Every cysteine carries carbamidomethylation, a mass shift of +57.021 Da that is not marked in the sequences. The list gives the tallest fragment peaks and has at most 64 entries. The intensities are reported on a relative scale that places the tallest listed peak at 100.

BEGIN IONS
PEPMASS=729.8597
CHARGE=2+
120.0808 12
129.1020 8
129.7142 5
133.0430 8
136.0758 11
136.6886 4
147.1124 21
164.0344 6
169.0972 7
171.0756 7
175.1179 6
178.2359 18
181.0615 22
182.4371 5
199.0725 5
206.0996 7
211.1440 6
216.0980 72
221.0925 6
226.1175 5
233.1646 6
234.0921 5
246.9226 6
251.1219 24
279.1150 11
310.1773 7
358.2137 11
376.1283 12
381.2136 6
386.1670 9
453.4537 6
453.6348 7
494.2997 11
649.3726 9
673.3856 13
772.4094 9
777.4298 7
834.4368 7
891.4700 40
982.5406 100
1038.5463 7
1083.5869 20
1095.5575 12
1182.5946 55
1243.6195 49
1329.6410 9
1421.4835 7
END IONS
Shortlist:
1) SQCTPLFMLAYK: 99%
Elemental formula: C66H103N15O18S2 | Precursor error: +0.1 ppm | Bonds covered: 8 of 11 | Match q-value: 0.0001 | Protein match: Probable methylthioribulose-1-phosphate dehydratase (LOC113505814, A0A7E5WUD6) | Stretches of unproven order: S1-Q2, P5-L6, F7-M8
Peak annotations: imm(F) = 120.08 | y1-H2O = 129.10 | imm(C(cam)) = 133.04 | imm(Y) = 136.08 | y1 = 147.11 | b2-NH3 = 199.07 | internal-PL = 211.14 | b2 = 216.10 | internal-FM-CO = 251.12 | internal-FM = 279.12 | y2 = 310.18 | internal-PLF = 358.21 | b3 = 376.13 | y3 = 381.21 | y4 = 494.30 | y6 = 772.41 | y8 = 982.54 | y9 = 1083.59 | y10 = 1243.62

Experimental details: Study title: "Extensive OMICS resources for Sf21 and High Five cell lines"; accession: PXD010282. The study covers Spodoptera frugiperda and Trichoplusia ni. Conditions of this sample: strain: High Five; material: cells; extract: tryptic peptides, high pH reversed-phase prefractionated; method: MaxQuant Andromeda peak list, HCD FTMS. The digest was prepared with trypsin. Fragment peaks have been charge-reduced to 1+ wherever their charge could be determined.